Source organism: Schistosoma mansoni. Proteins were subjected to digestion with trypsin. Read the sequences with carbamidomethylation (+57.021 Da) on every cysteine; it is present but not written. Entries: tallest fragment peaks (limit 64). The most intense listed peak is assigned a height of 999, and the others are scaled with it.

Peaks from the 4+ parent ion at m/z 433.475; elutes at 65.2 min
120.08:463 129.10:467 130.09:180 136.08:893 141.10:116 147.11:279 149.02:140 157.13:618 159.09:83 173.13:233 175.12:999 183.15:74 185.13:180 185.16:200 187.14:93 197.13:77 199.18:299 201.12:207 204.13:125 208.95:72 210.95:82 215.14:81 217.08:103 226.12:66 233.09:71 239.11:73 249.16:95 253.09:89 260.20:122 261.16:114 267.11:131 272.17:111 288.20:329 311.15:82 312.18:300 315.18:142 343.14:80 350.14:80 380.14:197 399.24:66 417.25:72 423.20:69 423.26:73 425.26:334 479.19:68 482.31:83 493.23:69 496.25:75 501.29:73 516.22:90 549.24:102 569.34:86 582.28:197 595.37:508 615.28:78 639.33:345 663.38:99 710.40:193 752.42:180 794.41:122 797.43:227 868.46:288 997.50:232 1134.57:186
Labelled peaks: 175.12 = y1; 312.18 = y2; 425.26 = y3; 595.37 = y5; 710.40 = y6; 797.43 = y7; 868.46 = y8; 997.50 = y9; 1134.57 = y10; 185.13 = b2; 157.13 = a2; 350.14 = int. PDH; 479.19 = int. PDHE
Match: ALLSPDHEASN(deam)GLIHR
ID confidence: 99%
Modifications: deamidation on N11
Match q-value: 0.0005
Order not fixed by the main ion series: A1-L2, L3-D6, G12-L13